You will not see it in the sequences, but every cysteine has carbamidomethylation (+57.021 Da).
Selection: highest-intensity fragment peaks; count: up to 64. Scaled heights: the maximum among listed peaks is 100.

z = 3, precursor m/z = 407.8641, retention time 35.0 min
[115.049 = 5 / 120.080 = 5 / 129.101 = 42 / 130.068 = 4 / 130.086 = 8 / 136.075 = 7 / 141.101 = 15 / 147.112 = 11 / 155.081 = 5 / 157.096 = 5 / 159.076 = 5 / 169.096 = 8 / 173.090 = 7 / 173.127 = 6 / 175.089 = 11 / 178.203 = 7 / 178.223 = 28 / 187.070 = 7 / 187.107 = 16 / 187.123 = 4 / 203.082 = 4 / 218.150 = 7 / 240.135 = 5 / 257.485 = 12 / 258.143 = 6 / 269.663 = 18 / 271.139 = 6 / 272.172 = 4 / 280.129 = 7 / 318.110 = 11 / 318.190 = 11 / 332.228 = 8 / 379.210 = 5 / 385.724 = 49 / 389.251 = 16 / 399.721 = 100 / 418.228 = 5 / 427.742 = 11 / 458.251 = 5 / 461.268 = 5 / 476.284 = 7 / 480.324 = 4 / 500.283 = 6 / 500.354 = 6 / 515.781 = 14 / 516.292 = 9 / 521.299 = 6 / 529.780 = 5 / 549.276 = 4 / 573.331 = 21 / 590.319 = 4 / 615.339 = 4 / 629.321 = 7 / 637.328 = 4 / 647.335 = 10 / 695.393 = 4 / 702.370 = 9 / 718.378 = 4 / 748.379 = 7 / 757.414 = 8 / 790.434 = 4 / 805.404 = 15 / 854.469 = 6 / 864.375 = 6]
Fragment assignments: y1-H2O = 129.101; y2 = 389.251; y6 = 805.404; b3 = 318.110; a2 = 175.089; y1 = 147.112; y4 = 647.335; y1-NH3 = 130.086; y4-H2O = 629.321; y3-H2O = 500.283; b2 = 203.082; y5 = 718.378
Ranking:
  MADVSAEEK[GG]K | confident
Mods: a diglycine remnant of ubiquitin on K9; Formula: C49H84N14O20S; Explained intensity: 21%; Backbone bonds with an ion: 7 of 9; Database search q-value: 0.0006; Protein's organism: Homo sapiens; Observed mass: 1220.570 Da; Stretches of unproven order: M1-A2

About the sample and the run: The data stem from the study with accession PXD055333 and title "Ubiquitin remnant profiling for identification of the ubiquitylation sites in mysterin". The origin of the sample is Homo sapiens. Sample conditions: strain: HEK293T; material: cells; genotype: mysterin ATPase mutant (K2426A/K2775A) overexpression; extract: K-ε-GG ubiquitin remnant peptide enrichment. The digest was prepared with trypsin. Mass spectrometer Orbitrap Fusion Lumos, fragmentation HCD.